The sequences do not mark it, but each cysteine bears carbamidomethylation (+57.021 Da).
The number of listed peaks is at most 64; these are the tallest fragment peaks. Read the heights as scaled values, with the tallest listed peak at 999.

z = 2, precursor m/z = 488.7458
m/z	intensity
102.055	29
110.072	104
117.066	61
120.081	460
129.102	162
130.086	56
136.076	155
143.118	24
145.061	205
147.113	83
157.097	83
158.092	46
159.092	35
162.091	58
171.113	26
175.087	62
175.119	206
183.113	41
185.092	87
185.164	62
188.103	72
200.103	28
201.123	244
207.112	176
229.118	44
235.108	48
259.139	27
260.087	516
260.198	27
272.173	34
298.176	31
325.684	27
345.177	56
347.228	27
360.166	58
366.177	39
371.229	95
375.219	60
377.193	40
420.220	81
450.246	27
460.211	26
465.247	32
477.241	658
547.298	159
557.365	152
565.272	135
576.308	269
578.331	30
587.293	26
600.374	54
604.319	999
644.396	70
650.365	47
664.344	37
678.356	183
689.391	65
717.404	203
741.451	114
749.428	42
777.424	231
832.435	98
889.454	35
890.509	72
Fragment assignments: [(175.12, "y1 +R"), (377.19, "y2 +W(+15.99)"), (547.30, "y4 +GL"), (604.32, "y5 +G"), (717.40, "y6 +I"), (832.44, "y7 +D"), (889.45, "y8 +G"), (145.06, "b2 +SG"), (260.09, "b3 +D"), (158.09, "y1-NH3"), (360.17, "y2-NH3"), (587.29, "y5-NH3"), (117.07, "a2"), (159.09, "W immonium")]
ID: SGDIGGLW(+15.99)R, strong, 90%
Formula: C42H65N13O14; Theoretical neutral mass: 975.4774 Da; Precursor mass error: -0.4 ppm; Cleavages seen: 7 of 8; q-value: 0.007; Source protein: Flavin-containing monooxygenase 5 (Fmo5, P97872); Residues: 35-43; Taxon: Mus musculus

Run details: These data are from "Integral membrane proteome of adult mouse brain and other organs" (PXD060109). Taxonomy: Mus musculus. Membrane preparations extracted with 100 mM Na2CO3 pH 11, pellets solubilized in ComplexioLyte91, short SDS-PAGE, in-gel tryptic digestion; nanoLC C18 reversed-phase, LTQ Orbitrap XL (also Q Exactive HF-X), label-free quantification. Conditions of this sample: genotype: wild type; material: bladder; extract: integral membrane fraction (carbonate-extracted); time: adult. Digestion: trypsin.